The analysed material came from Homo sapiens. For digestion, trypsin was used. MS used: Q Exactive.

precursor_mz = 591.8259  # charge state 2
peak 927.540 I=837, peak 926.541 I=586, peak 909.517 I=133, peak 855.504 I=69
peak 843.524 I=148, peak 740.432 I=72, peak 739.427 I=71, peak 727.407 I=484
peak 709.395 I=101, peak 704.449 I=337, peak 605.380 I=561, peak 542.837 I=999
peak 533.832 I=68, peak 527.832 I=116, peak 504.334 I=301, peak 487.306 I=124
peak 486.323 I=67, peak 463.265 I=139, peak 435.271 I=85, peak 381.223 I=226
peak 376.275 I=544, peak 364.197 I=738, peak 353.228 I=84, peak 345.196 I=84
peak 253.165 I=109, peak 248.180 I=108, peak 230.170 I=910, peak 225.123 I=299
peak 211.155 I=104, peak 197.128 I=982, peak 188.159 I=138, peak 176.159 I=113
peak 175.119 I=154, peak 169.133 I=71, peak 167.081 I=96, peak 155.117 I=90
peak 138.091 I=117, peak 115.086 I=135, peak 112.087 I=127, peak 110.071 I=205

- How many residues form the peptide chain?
  Length: 7 residues.

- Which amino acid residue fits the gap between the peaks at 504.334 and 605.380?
  The residue matching the gap of 101.046 is threonine (T), residue mass 101.048.

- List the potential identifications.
  1. (+42.01)-S(+79.97)IRVTQK(+229.16) - near certain, 99%

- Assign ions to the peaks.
  112.09 = immonium R-NH3, 225.12 = b2-H3PO4, 230.17 = intact tag, 376.28 = y1, 381.22 = b3-H3PO4, 486.32 = y2-H2O, 487.31 = y2-NH3, 504.33 = y2, 542.84 = precursor-H3PO4++, 605.38 = y3, 704.45 = y4, 709.40 = b6-H3PO4, 843.52 = y5-NH3